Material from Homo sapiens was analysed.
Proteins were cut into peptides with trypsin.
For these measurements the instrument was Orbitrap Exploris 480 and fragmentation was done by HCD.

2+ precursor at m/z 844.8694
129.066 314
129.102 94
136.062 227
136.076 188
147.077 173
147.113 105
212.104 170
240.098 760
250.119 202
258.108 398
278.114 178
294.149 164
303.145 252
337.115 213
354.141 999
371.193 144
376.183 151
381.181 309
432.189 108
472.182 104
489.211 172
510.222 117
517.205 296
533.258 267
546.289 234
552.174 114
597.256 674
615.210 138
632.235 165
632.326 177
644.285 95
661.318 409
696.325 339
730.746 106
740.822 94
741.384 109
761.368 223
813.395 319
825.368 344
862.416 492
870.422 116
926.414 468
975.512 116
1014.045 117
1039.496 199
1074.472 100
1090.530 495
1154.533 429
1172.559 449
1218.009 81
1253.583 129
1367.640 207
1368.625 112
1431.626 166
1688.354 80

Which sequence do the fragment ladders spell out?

The precursor m/z of 844.8694 at charge 2+ translates to a neutral mass of 1687.724 Da.

y ladder, read from the C-terminal end, beginning with water plus a proton (19.018):
y1 147.113: +128.095 = K
y2 294.149: +147.036 = M(+15.99)
y3 381.181: +87.032 = S
y4 510.222: +129.041 = E
y5 597.256: +87.034 = S
y6 696.325: +99.069 = V
y7 825.368: +129.043 = E
y8 926.414: +101.046 = T
y9 1039.496: +113.082 = L/I
y10 1154.533: +115.037 = D
y12 1431.626: +277.093 = a gap consistent with N + Y
Between the last y ion and the whole peptide (MH+): 257.11 = a gap consistent with A + W, or E + Q

Sequence with mass gaps: (257.11 Da)(277.093 Da)DLTEVSESM[Oxidation]K. L = Leu or Ile.

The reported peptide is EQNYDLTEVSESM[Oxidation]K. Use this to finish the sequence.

257.11 = EQ (calculated 257.101)
277.093 = NY (calculated 277.106)
Total: 1687.725 Da calculated, 1687.724 Da from the precursor.

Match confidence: 0.99
Peak labels: {"y1-H2O": 129.102, "imm(Y)": 136.076, "y1": 147.113, "b2-H2O": 240.098, "internal NY-CO": 250.119, "b2": 258.108, "internal NY": 278.114, "y2": 294.149, "b3-H2O": 354.141, "y3": 381.181, "y4": 510.222, "b4-H2O": 517.205, "y5-CH4SO": 533.258, "y5": 597.256, "b5-H2O": 632.235, "y6-CH4SO": 632.326, "y6": 696.325, "y7-CH4SO": 761.368, "y7": 825.368, "y8-CH4SO": 862.416, "y8": 926.414, "y9": 1039.496, "b9-H2O": 1074.472, "y10-CH4SO": 1090.530, "y10": 1154.533, "y11-CH4SO": 1253.583, "y12-CH4SO": 1367.640, "y12": 1431.626}